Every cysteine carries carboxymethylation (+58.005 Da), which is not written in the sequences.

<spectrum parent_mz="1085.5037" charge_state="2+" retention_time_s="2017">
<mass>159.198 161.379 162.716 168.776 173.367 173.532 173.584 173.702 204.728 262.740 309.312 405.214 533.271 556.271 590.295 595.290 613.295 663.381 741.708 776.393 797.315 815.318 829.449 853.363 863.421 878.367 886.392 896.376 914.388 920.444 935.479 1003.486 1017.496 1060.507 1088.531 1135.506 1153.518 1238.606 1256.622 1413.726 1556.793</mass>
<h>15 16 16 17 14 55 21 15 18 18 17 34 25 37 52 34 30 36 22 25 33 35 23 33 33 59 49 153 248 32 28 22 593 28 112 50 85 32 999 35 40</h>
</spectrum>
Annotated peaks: 405.214 = y5, 533.271 = y6, 590.295 = y7, 776.393 = y9, 797.315 = b10-H2O, 815.318 = b10, 863.421 = y10, 886.392 = a11, 896.376 = b11-H2O, 914.388 = b11, 920.444 = y11, 1017.496 = y12, 1088.531 = y13, 1135.506 = b14-H2O, 1153.518 = b14, 1238.606 = y15-H2O, 1256.622 = y15, 1556.793 = y19
Leading candidate: DGEGPASGSGVPAAPGSSVGQGGGSK
ID confidence: strong
Other contenders: nothing close
Formula: C87H140N28O37
Mass error: -0.3 ppm
Share of listed intensity explained: 81%
Cleavages seen: 11 of 25
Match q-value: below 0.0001

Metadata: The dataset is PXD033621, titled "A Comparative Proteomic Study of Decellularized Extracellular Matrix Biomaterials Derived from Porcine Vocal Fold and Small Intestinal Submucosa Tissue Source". Organism: Sus scrofa. Experimental condition: material: vocal fold; treatment: native (not decellularized). For digestion, trypsin was used. Spectra from Orbitrap Fusion.